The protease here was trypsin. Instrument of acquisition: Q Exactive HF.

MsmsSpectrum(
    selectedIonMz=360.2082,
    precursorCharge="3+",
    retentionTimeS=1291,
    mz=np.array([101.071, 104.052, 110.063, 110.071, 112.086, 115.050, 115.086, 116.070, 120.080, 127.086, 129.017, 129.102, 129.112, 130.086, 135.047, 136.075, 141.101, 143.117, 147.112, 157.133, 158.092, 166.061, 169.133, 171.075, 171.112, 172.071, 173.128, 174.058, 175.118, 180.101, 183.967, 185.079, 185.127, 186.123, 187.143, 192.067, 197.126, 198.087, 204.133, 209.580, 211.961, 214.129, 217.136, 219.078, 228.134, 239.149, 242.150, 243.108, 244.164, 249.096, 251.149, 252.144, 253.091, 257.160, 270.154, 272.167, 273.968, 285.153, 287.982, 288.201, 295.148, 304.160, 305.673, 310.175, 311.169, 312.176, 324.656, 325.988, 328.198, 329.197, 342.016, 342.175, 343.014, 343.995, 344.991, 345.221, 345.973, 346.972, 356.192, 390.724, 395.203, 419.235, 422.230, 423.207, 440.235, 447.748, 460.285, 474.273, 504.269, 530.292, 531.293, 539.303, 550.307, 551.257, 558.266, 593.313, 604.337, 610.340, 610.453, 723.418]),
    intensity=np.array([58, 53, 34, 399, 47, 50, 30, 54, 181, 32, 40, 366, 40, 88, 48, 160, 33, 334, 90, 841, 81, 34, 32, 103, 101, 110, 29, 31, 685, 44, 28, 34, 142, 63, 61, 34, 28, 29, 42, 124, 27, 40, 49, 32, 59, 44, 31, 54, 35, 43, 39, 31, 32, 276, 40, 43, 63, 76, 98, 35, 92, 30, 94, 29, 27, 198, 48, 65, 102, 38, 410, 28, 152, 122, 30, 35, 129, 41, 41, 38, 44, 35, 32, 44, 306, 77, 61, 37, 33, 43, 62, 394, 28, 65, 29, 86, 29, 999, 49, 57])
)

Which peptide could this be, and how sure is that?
{"ALGGGIAVQHR": 0.99}

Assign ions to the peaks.
175.118 -> y1 +R; 312.176 -> y2 +H; 440.235 -> y3 +Q; 539.303 -> y4 +V; 270.154 -> y4^2; 610.340 -> y5 +A; 305.673 -> y5^2; 723.418 -> y6 +I; 390.724 -> y7^2 +G; 419.235 -> y8^2 +G; 447.748 -> y9^2 +G; 185.127 -> b2 +AL; 242.150 -> b3 +G; 356.192 -> b5 +GG; 158.092 -> y1-NH3; 295.148 -> y2-NH3; 423.207 -> y3-NH3; 593.313 -> y5-NH3; 157.133 -> a2; 328.198 -> a5; 115.050 -> internal-GG; 143.117 -> internal-LG-CO; 171.112 -> internal-LG; 172.071 -> internal-GGG; 228.134 -> internal-VQ; 285.153 -> internal-LGGG; 101.071 -> Imm-Q; 110.071 -> Imm-H; 112.086 -> Imm-R-NH3; 129.112 -> Imm-R

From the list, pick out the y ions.
y1, y2, y3, y4, y5, y6, y7, y8 and y9.

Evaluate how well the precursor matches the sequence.
Against the calculated m/z of 360.2087, the error is -1.4 ppm.

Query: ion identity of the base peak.
That peak, m/z 610.340, is y5: the last 5 residues (AVQHR), charge 1+.